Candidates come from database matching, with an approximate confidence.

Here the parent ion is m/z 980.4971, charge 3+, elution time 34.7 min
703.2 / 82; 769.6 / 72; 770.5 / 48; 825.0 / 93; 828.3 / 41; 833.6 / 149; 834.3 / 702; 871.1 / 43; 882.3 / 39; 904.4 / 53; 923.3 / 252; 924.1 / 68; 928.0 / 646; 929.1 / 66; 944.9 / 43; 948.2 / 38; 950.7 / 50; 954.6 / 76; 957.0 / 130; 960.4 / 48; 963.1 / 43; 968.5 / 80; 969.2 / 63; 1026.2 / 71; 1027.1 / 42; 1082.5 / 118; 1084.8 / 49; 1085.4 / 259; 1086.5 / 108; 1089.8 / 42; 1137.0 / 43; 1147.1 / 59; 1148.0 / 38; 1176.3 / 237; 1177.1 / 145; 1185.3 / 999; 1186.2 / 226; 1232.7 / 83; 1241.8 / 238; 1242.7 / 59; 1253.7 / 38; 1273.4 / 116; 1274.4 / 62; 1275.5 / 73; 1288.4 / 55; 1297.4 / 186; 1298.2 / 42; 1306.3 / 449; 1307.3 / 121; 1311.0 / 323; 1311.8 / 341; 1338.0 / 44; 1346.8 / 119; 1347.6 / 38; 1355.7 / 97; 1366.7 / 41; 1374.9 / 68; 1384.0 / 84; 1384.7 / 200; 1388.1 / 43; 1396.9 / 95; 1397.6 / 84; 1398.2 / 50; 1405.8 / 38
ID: ATGVEIPYTIIDRRPGDVGTC(cam)YADATK (0.99)
Molecular formula: C127H203N35O43S
Theoretical neutral mass: 2938.4495 Da
Precursor mass error: +6.8 ppm
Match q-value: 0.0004
Residues the ladder does not order: P7-I10, I11-D12, R13-D17, V18-T20, C21-A23, A25-T26
What each peak is: y15-18^2 825.0, y7 828.3, y15^2 834.3, y25^3 923.3, b17^2 928.0, y17^2 948.2, y26^3 957.0, y9-18 or b18-18^2 968.5, y10 1085.4, y10 M+1 1086.5, y21-18^2 1176.3, y21^2 1185.3, y22-18^2 1232.7, y22^2 1241.8, b23^2 1253.7, y23-18^2 1297.4, y23^2 1306.3, b24^2 1311.0, b25^2 or y24-18^2 1346.8, y24^2 1355.7, b26^2 1397.6

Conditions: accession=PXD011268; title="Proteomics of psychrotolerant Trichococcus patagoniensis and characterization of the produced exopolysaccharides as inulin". Taxon: Trichococcus patagoniensis. Experimental condition: strain: DSM 18806T; material: cells; treatment: growth at 0 °C; extract: French press lysate, in-gel tryptic digest; fraction: gel slice c. Digestion of the proteins employed trypsin. Precursors were fragmented using CID; instrument: LTQ Orbitrap. Fragment tolerance: 0.5 m/z.